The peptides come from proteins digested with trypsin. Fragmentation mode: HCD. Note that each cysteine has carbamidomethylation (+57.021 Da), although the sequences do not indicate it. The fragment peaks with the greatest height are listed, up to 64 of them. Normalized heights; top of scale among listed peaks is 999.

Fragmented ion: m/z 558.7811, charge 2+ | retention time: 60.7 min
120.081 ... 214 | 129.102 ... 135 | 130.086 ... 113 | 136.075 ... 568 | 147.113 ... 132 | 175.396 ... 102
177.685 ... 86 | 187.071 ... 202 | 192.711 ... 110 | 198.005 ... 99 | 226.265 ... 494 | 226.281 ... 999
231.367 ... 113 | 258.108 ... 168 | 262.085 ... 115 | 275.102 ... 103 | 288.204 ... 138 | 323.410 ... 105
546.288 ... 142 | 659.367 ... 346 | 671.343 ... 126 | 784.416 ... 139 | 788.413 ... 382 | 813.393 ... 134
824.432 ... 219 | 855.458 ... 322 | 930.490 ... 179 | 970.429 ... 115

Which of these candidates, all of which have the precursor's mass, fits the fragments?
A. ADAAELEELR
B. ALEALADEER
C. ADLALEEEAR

A, that is, ADAAELEELR.

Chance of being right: 99%
Peak labels: b2 (187.071); b3 (258.108); y2 (288.204); y4 (546.288); y5 (659.367); y6 (788.413); y8 (930.490)